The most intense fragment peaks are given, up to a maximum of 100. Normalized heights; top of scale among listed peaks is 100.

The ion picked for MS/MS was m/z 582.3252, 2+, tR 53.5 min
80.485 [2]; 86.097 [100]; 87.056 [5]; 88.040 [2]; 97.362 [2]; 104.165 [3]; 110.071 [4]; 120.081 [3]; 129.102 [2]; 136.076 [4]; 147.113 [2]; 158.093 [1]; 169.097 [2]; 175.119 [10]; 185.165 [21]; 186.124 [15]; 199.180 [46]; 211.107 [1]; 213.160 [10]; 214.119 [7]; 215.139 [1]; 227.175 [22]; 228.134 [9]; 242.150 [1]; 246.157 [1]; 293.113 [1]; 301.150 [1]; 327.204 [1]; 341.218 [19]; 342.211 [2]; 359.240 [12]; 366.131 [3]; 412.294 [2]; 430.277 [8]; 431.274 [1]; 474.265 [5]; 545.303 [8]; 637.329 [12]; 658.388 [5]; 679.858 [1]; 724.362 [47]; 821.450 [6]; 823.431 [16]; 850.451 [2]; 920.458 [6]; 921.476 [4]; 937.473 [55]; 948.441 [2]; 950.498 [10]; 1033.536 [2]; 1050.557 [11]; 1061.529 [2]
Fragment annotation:
* 175.119 = y1
* 246.157 = y2
* 359.240 = y3
* 474.265 = y4
* 637.329 = y5
* 724.362 = y6
* 823.431 = y7
* 937.473 = y8
* 1050.557 = y9
* 227.175 = b2
* 341.218 = b3
* 158.093 = y1-NH3
* 342.211 = y3-NH3
* 1033.536 = y9-NH3
* 199.180 = a2
* 186.124 = int. NV-CO
* 214.119 = int. NV
* 228.134 = int. LN
* 301.150 = int. NVS
* 327.204 = int. LNV
* 366.131 = int. SYD
* 86.097 = Imm-L/I
* 87.056 = Imm-N
* 88.040 = Imm-D
* 136.076 = Imm-Y
ID: ILNVSYDIAR
Confidence: 95%
Modified residues: none
Molecular formula: C52H86N14O16
Theoretical neutral mass: 1162.6346 Da
Explained intensity: 78%
Cleavages seen: 9 of 9
From protein: Sulfate ABC transporter, periplasmic sulfate-binding protein (Pden_1798, A1B301)
Taxon: Paracoccus denitrificans

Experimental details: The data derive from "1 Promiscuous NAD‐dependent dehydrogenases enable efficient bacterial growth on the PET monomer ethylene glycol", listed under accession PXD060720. Organism(s): Paracoccus denitrificans SD1. Recorded for this sample: material: cells. The sample was digested using trypsin. Acquired on Orbitrap Exploris 480 with HCD.